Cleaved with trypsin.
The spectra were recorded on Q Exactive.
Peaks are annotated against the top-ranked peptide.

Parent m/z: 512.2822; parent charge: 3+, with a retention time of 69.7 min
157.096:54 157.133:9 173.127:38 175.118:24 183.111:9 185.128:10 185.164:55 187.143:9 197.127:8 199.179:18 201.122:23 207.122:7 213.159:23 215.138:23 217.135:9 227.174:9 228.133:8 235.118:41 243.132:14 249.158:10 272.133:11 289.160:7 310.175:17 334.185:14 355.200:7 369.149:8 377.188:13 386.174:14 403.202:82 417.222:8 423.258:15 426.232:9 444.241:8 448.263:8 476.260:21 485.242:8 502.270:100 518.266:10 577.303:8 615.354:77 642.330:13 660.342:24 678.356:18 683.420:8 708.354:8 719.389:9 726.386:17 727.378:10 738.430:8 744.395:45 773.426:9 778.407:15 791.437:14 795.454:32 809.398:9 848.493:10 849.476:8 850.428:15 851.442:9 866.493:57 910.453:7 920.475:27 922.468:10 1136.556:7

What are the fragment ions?
175.118: y1 +R
289.160: y2 +N
403.202: y3 +N
502.270: y4 +V
615.354: y5 +L
744.395: y6 +E
377.188: b4
476.260: b5 +V
577.303: b6 +T
678.356: b7 +T
791.437: b8 +L
920.475: b9 +E
272.133: y2-17
386.174: y3-17
485.242: y4-17
726.386: y6-18
660.342: b7-18
773.426: b8-18
448.263: a5
173.127: internal-VT-28
183.111: internal-VT-18
185.164: internal-LV-28
187.143: internal-TL-28
197.127: internal-TL-18
201.122: internal-VT
207.122: internal-PH-28
213.159: internal-LV
215.138: internal-TL
235.118: internal-PH
243.132: internal-LE
334.185: internal-PHV

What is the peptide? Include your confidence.
AAPHVTTLELVNNR (prob. 99%)

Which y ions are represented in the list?
y1, y2, y3, y4, y5 and y6.

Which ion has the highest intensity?
Peak m/z 502.270 -> y4: the last 4 residues (VNNR), charge 1+.